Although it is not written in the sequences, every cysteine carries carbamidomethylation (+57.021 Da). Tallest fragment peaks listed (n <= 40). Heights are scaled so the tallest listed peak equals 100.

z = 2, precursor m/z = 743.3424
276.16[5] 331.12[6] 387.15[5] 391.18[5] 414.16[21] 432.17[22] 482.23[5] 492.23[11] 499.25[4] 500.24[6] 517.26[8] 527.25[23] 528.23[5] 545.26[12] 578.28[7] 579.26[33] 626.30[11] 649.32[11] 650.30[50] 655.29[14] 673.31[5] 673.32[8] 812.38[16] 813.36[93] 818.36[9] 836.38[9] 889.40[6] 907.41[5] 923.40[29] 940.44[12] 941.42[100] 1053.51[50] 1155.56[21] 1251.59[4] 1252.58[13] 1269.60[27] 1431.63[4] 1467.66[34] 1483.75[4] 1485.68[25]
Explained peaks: y2 = 276.16, b3 = 331.12, y3 = 391.18, b4-H2O = 414.16, b4 = 432.17, y4 = 492.23, a5 = 517.26, b5-H2O = 527.25, b5-NH3 = 528.23, b5 = 545.26, y10^2 = 578.28, y5 = 579.26, y11-H2O^2 = 626.30, y6 = 650.30, b6 = 673.32, y7 = 813.36, b7 = 836.38, b8 = 907.41, y8 = 941.42, y10 = 1155.56, y11-H2O = 1251.59, y11 = 1269.60, parent = 1485.68
Potential peptides:
* SENTLQYASTN(+0.98)EK, almost certain, 99%
Modified residues: deamidation on N11
Formula: C61H96N16O27
Calculated monoisotopic mass: 1484.6631 Da
Intensity explained: 69%
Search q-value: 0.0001
Protein match: DUF4377 domain-containing protein (D1632_09285, A0A3M7LDV6)
Neutral mass: 1484.670 Da
Stretches of unproven order: S1-E2, E12-K13

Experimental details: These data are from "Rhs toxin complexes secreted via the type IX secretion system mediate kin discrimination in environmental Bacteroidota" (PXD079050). Sample from Chryseobacterium nematophagum. Sample conditions: material: culture supernatant (secreted proteins); time: overnight culture; extract: TCA precipitation. Peptides were produced with trypsin as the protease. The data come from timsTOF HT.